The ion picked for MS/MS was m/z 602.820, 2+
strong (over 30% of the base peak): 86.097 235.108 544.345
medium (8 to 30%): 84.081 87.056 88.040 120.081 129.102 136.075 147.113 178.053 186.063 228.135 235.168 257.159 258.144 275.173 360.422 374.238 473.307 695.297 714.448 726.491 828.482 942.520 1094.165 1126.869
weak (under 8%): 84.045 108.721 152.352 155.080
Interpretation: DFNNGIAVVQK
Chance of being right: 99%
Modifications: none; Chemical formula: C53H85N15O17; Calculated mass: 1203.6248 Da; Matched intensity: 77%; Cleavages seen: 8 of 10; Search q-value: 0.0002; Source protein: WG containing repeat-containing protein (SAMN05444388_101841, A0A1M5HFM2); Protein's organism: Flavobacterium johnsoniae
Peaks accounted for: {"147.113": "y1 +K", "275.173": "y2 +Q", "374.238": "y3 +V", "473.307": "y4 +V", "544.345": "y5 +A", "714.448": "y7 +GI", "828.482": "y8 +N", "942.520": "y9 +N", "129.102": "y1-H2O", "257.159": "y2-H2O", "258.144": "y2-NH3", "88.040": "a1", "235.108": "a2", "228.135": "int VQ", "84.045": "imm Q-NH3", "84.081": "imm K-NH3", "86.097": "imm L/I", "87.056": "imm N", "120.081": "imm F"}

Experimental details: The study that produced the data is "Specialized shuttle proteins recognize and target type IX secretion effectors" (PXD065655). Species: Flavobacterium johnsoniae. Experimental condition: strain: CJ1827 (streptomycin-resistant derivative of ATCC 17061); material: cell lysate; medium: Casitone Yeast Extract (CYE); extract: anti-GFP co-immunoprecipitation after DSSO cross-linking. Cleaved with trypsin. Note that the instrument was Q Exactive Plus. Note that fragments of known charge are reported as if singly charged.